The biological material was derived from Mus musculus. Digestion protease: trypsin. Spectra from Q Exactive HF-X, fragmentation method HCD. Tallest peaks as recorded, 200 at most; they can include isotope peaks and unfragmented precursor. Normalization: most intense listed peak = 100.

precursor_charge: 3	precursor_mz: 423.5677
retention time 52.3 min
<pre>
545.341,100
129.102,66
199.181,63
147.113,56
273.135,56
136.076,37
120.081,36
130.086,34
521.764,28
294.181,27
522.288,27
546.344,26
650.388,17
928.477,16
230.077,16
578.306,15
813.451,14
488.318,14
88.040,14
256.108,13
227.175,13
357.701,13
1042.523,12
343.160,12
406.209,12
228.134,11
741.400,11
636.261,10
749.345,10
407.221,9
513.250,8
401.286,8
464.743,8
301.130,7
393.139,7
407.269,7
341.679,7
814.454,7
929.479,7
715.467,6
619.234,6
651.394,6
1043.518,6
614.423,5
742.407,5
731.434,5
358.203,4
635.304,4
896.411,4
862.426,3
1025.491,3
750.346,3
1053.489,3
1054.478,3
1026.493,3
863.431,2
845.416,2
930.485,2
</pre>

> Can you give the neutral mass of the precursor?
It comes to 1267.681 Da, via (m/z − 1.00728) × 3.

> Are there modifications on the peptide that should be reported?
No.

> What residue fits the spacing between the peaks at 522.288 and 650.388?
Observed difference: 128.100. Matching residue: lysine (K). Residue mass: 128.095.

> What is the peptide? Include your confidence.
IINDYKDIFK 99%

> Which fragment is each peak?
y1-H2O: 129.102
a2: 199.181
y1: 147.113
Y immonium: 136.076
F immonium: 120.081
y1-NH3: 130.086
y8(2+): 521.764
y2: 294.181
y4: 522.288
y5: 650.388
y7: 928.477
int. ND: 230.077
y9(2+): 578.306
y6: 813.451
D immonium: 88.040
b2: 227.175
y8: 1042.523
int. IND: 343.160
int. IN: 228.134
y8-NH3(2+): 513.250
y7(2+): 464.743
int. NDY: 393.139
y3: 407.269
y6 isotope: 814.454
y7 isotope: 929.479
y5 isotope: 651.394
y8 isotope: 1043.518
b7: 862.426
y8-NH3: 1025.491
y8-NH3 isotope: 1026.493
b7 isotope: 863.431
y7 2nd isotope: 930.485

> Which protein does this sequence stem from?
Histone lysine acetyltransferase CREBBP (Crebbp, P45481), residues 1516 to 1525; it is shared, with other genes numbering 1.

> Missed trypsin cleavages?
1 missed: after K6.

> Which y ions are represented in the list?
y1, y2, y3, y4, y5, y6, y7, y8 and y9.